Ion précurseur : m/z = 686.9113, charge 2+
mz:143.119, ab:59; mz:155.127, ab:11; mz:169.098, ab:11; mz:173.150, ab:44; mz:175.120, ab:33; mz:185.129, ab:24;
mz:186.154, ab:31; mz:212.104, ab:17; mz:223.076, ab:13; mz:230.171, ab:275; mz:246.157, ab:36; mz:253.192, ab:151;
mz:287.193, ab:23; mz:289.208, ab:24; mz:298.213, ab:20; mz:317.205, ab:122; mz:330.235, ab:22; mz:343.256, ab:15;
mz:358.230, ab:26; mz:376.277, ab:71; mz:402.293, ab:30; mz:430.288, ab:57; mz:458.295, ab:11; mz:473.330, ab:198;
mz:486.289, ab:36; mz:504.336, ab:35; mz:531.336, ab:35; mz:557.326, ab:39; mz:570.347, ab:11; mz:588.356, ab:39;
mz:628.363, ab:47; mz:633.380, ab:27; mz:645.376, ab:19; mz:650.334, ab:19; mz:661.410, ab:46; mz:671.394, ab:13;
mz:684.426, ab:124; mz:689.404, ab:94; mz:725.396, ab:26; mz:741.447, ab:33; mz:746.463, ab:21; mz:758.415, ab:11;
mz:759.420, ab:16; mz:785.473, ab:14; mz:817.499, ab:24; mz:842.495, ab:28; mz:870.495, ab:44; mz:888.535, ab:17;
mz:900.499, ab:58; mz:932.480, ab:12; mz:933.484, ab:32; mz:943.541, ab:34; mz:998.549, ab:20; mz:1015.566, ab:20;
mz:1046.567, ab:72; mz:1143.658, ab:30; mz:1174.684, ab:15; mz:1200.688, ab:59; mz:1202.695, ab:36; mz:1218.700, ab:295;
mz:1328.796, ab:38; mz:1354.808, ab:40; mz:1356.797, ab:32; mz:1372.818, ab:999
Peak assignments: 376.277 is y1 +K(tmt), 473.330 is y2 +P, 684.426 is y4 +PN, 785.473 is y5 +T, 842.495 is y6 +G, 943.541 is y7 +T, 317.205 is b1 +(tmt)-S, 430.288 is b2 +I, 531.336 is b3 +T, 588.356 is b4 +G, 689.404 is b5 +T, 900.499 is b7 +PN, 570.347 is b4-H2O, 671.394 is b5-H2O, 289.208 is a1, 402.293 is a2, 661.410 is a5, 1372.818 is prec, 230.171 is intact tag
Possible sequences: {"(tmt)-SITGTPNPK(tmt)": "firm"}
Mods: a TMT 6/10/11-plex tag on the N-terminus and a TMT 6/10/11-plex tag on K9; Chemical formula: C55[13C]8H107N13[15N]2O18; Monoisotopic mass: 1371.8128 Da; Backbone bonds with an ion: 7 of 8; Stretches of unproven order: P6-N7

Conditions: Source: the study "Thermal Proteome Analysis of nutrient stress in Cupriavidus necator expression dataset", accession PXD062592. Sample organism: Cupriavidus necator H16. Sample details: strain: H16; material: cells. The digest was prepared with trypsin. Measurements were performed with Q Exactive as the instrument. Peaks come from MaxQuant's processed lists, in which most multiply charged fragments are given as 1+.